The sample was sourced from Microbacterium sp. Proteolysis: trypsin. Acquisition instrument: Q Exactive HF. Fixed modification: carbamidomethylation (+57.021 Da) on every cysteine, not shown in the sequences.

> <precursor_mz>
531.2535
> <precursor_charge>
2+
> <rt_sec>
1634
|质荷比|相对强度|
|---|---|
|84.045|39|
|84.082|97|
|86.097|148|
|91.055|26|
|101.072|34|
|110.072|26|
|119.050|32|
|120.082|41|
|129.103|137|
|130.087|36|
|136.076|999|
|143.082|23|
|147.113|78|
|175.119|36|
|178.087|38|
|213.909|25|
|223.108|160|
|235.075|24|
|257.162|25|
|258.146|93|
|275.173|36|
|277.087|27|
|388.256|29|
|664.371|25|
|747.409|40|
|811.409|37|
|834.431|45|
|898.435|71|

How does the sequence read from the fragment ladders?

Converting the precursor at m/z 531.2535 (2+) to neutral mass gives 1060.492 Da.

Reading from the C-terminal end, the y series starts at water plus a proton (19.018):
y1 147.113: +128.095 = K
y2 275.173: +128.060 = Q
y3 388.256: +113.083 = L/I
y5 664.371: +276.115 = a gap (could be E + F, in either order)
y6 811.409: +147.038 = M(+15.99)
y7 898.435: +87.026 = S
How far from the last y ion to MH+? 163.06 = Y

That gives YSM(ox)[gap 276.115]LQK; these steps do not settle the rest. L = Leu or Ile.

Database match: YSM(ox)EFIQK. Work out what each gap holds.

276.115 Da is EF, whose residues add up to 276.111.
Total: 1060.490 Da calculated, 1060.492 Da from the precursor.

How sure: secure, 99%
Matched peaks:
imm E-H2O: 84.045
imm K-NH3: 84.082
imm L/I: 86.097
imm Q: 101.072
imm F: 120.082
y1-H2O: 129.103
y1-NH3: 130.087
imm Y: 136.076
y1: 147.113
a2: 223.108
SM(ox) internal: 235.075
y2-H2O: 257.162
y2-NH3: 258.146
y2: 275.173
M(ox)E internal: 277.087
y3: 388.256
y5: 664.371
y6-CH4SO: 747.409
y6: 811.409
y7: 898.435